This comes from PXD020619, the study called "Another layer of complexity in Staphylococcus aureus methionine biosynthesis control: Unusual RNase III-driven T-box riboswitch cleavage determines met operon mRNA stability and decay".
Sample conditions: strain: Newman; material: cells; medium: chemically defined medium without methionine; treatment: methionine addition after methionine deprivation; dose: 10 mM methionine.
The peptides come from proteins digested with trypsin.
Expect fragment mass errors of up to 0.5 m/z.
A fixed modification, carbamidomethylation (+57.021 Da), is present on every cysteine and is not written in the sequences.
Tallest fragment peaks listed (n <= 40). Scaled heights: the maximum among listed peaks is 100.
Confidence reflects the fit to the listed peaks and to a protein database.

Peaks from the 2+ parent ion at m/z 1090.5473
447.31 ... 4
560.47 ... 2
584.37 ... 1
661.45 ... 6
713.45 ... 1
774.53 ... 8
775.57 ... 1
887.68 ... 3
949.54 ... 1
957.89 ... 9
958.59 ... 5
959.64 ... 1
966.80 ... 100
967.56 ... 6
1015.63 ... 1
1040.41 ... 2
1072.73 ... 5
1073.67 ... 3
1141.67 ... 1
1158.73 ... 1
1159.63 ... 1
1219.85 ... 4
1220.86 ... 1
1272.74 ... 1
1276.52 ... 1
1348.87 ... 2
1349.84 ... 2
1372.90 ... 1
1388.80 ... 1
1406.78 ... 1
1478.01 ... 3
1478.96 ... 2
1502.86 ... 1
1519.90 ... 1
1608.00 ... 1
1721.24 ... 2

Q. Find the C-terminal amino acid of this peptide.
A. Lysine [K].

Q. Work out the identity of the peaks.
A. 447.31 is y4, 560.47 is y5, 661.45 is y6, 774.53 is y7, 887.68 is y8, 958.59 is y9, 1072.73 is y10, 1219.85 is y11, 1348.87 is y12, 1478.01 is y13, 966.80 is y17++, 1406.78 is b12, 1519.90 is b13, 957.89 is y17-H2O++, 775.57 is y7 isotope, 959.64 is y9 isotope, 1073.67 is y10 isotope, 1220.86 is y11 isotope, 1478.96 is y13 isotope

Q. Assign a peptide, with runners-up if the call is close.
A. TFPNNEEEFNAILTLSVNK
ID confidence: 0.99
Next best: none

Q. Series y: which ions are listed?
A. y4, y5, y6, y7, y8, y9, y10, y11, y12, y13 and y17.

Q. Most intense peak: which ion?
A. It is y17++ at m/z 966.80: the last 17 residues (PNNEEEFNAILTLSVNK), charge 2+.

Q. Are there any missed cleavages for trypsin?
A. There are none.